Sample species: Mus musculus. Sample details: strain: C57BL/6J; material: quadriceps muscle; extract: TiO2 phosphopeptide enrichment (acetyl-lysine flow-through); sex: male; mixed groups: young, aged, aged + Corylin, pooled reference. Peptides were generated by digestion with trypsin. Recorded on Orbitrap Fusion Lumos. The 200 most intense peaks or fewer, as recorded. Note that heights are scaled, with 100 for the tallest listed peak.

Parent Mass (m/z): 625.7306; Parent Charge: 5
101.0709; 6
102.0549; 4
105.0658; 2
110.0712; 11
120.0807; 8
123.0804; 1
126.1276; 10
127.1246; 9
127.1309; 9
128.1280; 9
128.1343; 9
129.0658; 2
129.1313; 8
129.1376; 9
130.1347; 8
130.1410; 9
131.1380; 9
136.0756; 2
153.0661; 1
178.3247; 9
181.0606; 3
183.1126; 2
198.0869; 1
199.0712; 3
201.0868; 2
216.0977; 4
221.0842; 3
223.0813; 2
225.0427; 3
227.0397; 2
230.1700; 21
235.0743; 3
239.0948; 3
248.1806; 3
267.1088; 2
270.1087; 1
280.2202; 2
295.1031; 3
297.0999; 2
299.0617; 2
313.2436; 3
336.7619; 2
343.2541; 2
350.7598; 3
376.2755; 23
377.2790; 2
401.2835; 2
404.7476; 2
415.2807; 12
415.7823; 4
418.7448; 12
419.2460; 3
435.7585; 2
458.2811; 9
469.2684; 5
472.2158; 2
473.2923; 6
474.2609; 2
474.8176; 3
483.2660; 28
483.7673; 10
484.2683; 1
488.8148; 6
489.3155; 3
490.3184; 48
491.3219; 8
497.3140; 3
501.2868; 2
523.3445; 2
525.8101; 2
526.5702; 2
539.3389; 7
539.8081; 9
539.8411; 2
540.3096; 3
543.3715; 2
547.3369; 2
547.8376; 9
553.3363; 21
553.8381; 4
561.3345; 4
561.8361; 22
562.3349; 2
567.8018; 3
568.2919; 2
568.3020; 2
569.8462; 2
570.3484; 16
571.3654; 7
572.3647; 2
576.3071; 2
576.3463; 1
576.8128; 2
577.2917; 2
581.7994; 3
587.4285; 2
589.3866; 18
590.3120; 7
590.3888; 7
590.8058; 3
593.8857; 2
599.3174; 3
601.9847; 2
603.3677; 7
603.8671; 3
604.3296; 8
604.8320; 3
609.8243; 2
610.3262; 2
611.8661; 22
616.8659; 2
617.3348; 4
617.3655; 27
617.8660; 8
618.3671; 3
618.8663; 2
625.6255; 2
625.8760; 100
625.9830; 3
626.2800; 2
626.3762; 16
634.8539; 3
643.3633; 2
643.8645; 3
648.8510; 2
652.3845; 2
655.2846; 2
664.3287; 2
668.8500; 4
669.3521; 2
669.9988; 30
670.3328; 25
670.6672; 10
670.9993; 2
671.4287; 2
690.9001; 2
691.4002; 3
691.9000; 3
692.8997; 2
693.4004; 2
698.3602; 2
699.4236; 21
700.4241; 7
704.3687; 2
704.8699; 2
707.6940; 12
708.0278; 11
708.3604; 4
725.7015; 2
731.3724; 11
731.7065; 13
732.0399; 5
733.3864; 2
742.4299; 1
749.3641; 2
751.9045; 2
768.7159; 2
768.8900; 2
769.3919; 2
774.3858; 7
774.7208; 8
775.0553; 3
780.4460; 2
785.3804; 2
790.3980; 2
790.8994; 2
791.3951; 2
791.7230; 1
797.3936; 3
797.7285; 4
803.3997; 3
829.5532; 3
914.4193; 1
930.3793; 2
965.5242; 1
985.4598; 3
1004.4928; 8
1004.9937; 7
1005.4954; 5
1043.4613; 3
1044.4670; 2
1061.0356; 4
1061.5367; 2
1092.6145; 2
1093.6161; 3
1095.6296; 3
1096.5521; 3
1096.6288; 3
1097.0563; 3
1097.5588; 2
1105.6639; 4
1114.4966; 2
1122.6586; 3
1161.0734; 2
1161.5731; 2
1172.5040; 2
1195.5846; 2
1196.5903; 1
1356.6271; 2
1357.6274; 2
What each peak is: 376.2755 y1; 490.3184 y2; 589.3866 y3; 458.2811 b1; 571.3654 b2; 699.4236 b3; 418.7448 b4(2+); 965.5242 b5; 483.2660 b5(2+); 539.8081 b6(2+); 604.3296 b7(2+); 668.8500 b8(2+); 704.3687 b9(2+); 768.8900 b10(2+); 1004.4928 b14(2+); 669.9988 b14(3+); 1061.0356 b15(2+); 707.6940 b15(3+); 1096.5521 b16(2+); 731.3724 b16(3+); 1161.0734 b17(2+); 774.3858 b17(3+); 803.3997 b18(3+); 473.2923 y2-17; 474.2609 b5-18(2+); 1195.5846 b18-18(2+); 543.3715 a2; 671.4287 a3; 198.0869 internal SQ-18; 201.0868 internal EA; 216.0977 internal SQ; 267.1088 internal HE; 472.2158 internal ERAD; 101.0709 imm(Q); 102.0549 imm(E); 110.0712 imm(H); 230.1700 intact tag; 126.1276 reporter ion; 127.1246 reporter ion; 127.1309 reporter ion; 128.1280 reporter ion; 128.1343 reporter ion; 129.1313 reporter ion; 129.1376 reporter ion; 130.1347 reporter ion; 130.1410 reporter ion; 131.1380 reporter ion; 377.2790 y1 iso1; 419.2460 b4(2+) iso1; 483.7673 b5(2+) iso1; 484.2683 b5(2+) iso2; 491.3219 y2 iso1; 540.3096 b6(2+) iso1; 572.3647 b2 iso1; 590.3888 y3 iso1; 604.8320 b7(2+) iso1; 669.3521 b8(2+) iso1; 670.3328 b14(3+) iso1; 670.6672 b14(3+) iso2; 670.9993 b14(3+) iso3; 700.4241 b3 iso1; 704.8699 b9(2+) iso1; 708.0278 b15(3+) iso1; 708.3604 b15(3+) iso2; 731.7065 b16(3+) iso1; 732.0399 b16(3+) iso2; 769.3919 b10(2+) iso1; 774.7208 b17(3+) iso1; 775.0553 b17(3+) iso2; 1004.9937 b14(2+) iso1; 1005.4954 b14(2+) iso2; 1061.5367 b15(2+) iso1; 1097.0563 b16(2+) iso1; 1097.5588 b16(2+) iso2; 1161.5731 b17(2+) iso1
Proposed sequence: [+229.1629]-K[+100.0160]IQHELEEAEERADIAESQVNK[+229.1629] - about even; or [+229.1629]-K[+100.0160]LQHELEEAEERADIAESQVNK[+229.1629] - about even
Leucine and isoleucine cannot be told apart here.